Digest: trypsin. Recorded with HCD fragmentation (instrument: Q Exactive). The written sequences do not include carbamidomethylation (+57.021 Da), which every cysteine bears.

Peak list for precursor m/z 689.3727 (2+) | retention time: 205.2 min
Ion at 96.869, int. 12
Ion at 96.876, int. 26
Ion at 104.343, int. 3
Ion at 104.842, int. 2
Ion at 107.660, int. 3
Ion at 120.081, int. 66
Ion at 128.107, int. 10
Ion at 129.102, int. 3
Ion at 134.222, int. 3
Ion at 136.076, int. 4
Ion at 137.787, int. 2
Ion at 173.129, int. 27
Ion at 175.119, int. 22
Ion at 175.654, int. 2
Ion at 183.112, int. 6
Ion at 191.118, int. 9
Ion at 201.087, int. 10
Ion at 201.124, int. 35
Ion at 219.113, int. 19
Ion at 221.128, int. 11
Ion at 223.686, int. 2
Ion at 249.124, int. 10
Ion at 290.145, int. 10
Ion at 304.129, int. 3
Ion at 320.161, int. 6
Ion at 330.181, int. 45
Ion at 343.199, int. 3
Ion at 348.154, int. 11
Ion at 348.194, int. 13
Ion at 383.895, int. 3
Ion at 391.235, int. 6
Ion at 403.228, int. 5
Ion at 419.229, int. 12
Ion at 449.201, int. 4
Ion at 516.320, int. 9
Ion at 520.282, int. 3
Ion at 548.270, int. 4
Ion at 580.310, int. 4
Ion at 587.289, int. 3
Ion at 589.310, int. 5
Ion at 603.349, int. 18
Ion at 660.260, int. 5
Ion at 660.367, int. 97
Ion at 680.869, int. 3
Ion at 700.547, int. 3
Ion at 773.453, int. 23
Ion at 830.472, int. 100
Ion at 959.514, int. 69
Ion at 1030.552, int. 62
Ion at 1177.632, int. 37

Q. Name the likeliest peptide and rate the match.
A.
* VTFAEGLGSLLDR, almost certain

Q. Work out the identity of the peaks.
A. y1 = 175.12, y2 = 290.15, y3 = 403.23, y4 = 516.32, y5 = 603.35, y6 = 660.37, y7 = 773.45, y8 = 830.47, y9 = 959.51, y10 = 1030.55, y11 = 1177.63, y11++ = 589.31, b2 = 201.12, b3 = 348.19, b4 = 419.23, b5 = 548.27, y11-H2O++ = 580.31, b2-H2O = 183.11, b3-H2O = 330.18, b6-H2O = 587.29, a2 = 173.13, a4 = 391.24, precursor-NH3++ = 680.87, int. FA-CO = 191.12, int. AE = 201.09, int. FA = 219.11, int. TF-CO = 221.13, int. TF = 249.12, int. TFA = 320.16, int. FAE = 348.15, int. TFAE = 449.20, Imm-F = 120.08

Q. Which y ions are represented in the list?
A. y1, y2, y3, y4, y5, y6, y7, y8, y9, y10 and y11.

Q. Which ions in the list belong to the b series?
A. b2, b3, b4 and b5.